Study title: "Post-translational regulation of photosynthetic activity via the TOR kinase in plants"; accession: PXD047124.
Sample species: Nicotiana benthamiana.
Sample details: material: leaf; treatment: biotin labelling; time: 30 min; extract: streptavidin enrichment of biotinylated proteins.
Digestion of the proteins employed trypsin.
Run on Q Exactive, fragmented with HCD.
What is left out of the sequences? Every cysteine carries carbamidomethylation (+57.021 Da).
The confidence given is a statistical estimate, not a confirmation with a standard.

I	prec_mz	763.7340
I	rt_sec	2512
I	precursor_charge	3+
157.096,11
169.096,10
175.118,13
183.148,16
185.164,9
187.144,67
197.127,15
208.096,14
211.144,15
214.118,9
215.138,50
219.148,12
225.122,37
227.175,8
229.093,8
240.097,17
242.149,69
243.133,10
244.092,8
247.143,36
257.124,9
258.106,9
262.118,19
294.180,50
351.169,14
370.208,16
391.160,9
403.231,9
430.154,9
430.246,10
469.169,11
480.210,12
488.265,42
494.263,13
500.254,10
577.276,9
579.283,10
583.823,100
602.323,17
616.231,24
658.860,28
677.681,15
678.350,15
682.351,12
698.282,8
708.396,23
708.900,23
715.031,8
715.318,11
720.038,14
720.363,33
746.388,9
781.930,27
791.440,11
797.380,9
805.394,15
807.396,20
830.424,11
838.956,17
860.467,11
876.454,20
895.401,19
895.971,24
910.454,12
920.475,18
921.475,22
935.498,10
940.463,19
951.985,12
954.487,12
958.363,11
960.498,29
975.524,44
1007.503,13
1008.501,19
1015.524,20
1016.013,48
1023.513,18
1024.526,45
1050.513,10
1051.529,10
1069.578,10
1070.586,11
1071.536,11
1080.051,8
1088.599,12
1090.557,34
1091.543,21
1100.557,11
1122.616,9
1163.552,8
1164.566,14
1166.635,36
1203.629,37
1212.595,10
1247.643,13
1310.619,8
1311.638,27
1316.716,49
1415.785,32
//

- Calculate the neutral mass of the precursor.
  It comes to 2288.180 Da, via (m/z − 1.00728) × 3.

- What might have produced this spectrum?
  * LQQENNFVILDVRPEAEFK, probability 0.99

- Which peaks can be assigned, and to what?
  225.122,b2-NH3
242.149,b2
294.180,y2
370.208,b3
488.265,y8²⁺
494.263,y4
602.323,y10²⁺
658.860,y11²⁺
708.396,y12²⁺
708.900,y12²⁺+i
720.363,y6
781.930,y13²⁺
838.956,y14²⁺
876.454,y7
895.971,y15²⁺
951.985,y16-NH3²⁺
960.498,y16²⁺
975.524,y8
1015.524,y17-H2O²⁺
1016.013,y17-NH3²⁺
1024.526,y17²⁺
1080.051,y18-NH3²⁺
1090.557,y9
1203.629,y10
1316.716,y11
1415.785,y12

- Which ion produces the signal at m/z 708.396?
  At m/z 708.396: y12²⁺, corresponding to the last 12 residues (VILDVRPEAEFK), charge 2+.

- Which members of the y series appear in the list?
  y2, y4, y6, y7, y8, y9, y10, y11, y12, y13, y14, y15, y16 and y17.

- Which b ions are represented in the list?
  b2 and b3.